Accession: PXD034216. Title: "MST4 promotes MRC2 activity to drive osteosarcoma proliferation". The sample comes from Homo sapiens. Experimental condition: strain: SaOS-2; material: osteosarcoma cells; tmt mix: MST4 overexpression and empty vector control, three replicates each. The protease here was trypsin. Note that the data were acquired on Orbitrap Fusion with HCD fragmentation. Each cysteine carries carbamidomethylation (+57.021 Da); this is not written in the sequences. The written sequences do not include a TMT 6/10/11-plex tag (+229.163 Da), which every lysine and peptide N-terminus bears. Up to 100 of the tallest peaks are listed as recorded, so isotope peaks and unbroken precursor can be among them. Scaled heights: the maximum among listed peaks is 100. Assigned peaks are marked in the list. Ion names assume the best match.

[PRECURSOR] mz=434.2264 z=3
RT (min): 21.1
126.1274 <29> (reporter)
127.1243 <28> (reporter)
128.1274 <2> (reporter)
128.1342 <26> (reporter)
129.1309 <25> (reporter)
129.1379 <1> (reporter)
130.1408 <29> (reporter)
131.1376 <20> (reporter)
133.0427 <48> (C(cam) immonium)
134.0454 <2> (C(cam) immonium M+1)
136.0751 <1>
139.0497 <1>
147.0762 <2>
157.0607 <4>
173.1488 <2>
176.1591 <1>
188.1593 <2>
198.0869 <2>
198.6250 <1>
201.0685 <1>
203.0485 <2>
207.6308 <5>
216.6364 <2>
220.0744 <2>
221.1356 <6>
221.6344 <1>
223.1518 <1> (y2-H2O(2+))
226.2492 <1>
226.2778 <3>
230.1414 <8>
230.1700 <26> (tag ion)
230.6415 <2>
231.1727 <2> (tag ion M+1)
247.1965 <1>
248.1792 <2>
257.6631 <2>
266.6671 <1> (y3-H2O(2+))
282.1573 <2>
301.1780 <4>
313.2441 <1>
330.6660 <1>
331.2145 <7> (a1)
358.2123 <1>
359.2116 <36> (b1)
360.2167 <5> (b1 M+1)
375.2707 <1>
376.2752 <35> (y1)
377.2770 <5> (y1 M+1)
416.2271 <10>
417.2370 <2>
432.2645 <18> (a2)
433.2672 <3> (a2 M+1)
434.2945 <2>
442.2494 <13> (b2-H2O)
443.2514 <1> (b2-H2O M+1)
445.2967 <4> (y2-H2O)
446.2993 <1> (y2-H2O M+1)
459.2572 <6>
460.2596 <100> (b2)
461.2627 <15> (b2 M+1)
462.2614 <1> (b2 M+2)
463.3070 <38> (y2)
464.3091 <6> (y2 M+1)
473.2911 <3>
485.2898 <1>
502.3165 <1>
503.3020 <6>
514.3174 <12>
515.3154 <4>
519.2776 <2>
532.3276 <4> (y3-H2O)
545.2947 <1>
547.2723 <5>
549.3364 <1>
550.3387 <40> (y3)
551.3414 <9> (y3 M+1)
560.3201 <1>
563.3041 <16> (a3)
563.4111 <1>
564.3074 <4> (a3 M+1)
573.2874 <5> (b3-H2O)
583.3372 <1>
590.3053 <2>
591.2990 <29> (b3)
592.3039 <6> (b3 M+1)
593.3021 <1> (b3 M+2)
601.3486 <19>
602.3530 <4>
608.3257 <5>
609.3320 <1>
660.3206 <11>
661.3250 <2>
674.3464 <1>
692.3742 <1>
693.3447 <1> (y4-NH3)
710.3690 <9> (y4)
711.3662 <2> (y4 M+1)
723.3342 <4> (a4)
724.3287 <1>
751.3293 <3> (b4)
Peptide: ETMCSSK, probability 0.99
Modifications: only the fixed ones | Molecular formula: C47[13C]8H95N11[15N]2O18S2 | Precursor mass error: +0.4 ppm | Share of listed intensity explained: 79% | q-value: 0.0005 | Protein: Unconventional myosin-Ic (MYO1C, O00159)